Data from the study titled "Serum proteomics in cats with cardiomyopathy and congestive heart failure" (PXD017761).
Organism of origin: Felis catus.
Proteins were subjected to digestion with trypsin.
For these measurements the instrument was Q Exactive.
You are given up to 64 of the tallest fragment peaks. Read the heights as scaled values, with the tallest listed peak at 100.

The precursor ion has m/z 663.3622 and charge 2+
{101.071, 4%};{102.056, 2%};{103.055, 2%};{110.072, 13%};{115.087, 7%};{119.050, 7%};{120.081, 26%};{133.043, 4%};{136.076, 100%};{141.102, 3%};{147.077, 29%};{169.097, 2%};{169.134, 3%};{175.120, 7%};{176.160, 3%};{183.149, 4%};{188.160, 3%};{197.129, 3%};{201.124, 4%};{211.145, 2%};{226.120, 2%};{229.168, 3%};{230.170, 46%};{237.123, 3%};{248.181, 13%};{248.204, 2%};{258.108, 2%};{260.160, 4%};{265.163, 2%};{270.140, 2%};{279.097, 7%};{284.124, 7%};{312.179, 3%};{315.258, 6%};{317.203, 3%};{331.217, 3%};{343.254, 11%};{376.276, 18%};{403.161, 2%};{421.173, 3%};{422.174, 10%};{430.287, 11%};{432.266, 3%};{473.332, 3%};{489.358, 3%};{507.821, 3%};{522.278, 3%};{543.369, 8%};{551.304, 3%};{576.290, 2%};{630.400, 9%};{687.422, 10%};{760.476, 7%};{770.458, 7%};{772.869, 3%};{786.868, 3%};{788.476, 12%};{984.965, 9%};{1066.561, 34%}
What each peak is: y1 at 147.077, y2 at 260.160, b1 at 343.254, b2 at 430.287, b3 at 543.369, b4 at 630.400, b5 at 687.422, b6 at 788.476, b8 at 1066.561, b6-H2O at 770.458, a1 at 315.258, a6 at 760.476, int(SI) at 201.124, int(YD) at 279.097, immonium Q at 101.071, immonium Y at 136.076, tag ion at 230.170
Peptide call: [+229.1629]-LSISGTYDLQ
Confidence: 99%
Alternatives: none
Elemental formula: C56[13C]4H97N12[15N]O20; Calculated monoisotopic mass: 1324.7077 Da; Error: +1.6 ppm; Backbone bonds with an ion: 8 of 9; From protein: Serpin domain-containing protein (SERPINA4, A0ABI7Y024); Protein's organism: Felis catus; Neutral mass: 1324.710 Da; Termini: one end was not made by the enzyme